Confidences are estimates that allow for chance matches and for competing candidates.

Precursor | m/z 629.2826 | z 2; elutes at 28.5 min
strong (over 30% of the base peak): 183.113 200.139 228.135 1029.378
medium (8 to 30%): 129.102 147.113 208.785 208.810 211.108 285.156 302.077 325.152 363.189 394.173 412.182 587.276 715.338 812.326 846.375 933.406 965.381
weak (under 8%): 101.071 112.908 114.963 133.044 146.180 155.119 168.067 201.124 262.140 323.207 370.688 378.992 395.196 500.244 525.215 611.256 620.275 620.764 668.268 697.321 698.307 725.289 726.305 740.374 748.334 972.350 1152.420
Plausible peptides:
1) [-17.0265]-QVNSMQSHTDK [secure]
Elemental formula: C50H80N16O20S
Calculated mass: 1256.5456 Da
Error: +4.0 ppm
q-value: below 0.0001
Protein's organism: Liquorilactobacillus hordei
Observed mass: 1256.551 Da
Residues the ladder does not order: Q1-V2
Peaks accounted for:
- 101.071: Q immonium
- 129.102: y1-H2O
- 147.113: y1
- 183.113: a2
- 211.108: b2
- 262.140: y2
- 325.152: b3
- 363.189: y3
- 394.173: b4-H2O
- 412.182: b4
- 500.244: y4
- 525.215: b5-H2O
- 587.276: y5
- 620.275: parent-H2O(2+)
- 620.764: parent-NH3(2+)
- 697.321: y6-H2O
- 698.307: y6-NH3
- 715.338: y6
- 846.375: y7
- 933.406: y8

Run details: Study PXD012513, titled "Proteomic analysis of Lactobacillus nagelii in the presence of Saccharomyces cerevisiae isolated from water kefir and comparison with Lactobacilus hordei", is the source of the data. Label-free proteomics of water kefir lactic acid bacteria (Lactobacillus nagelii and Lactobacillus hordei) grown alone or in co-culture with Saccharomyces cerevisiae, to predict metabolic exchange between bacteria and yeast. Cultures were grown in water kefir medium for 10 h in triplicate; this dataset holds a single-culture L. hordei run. Recorded for this sample: organism: Liquorilactobacillus hordei; strain: TMW 1.1822; material: whole culture cells; treatment: none (single culture); time: 10 hour; medium: water kefir medium. The proteins underwent trypsin digestion. The spectra come from Q Exactive HF, and fragmentation was by HCD.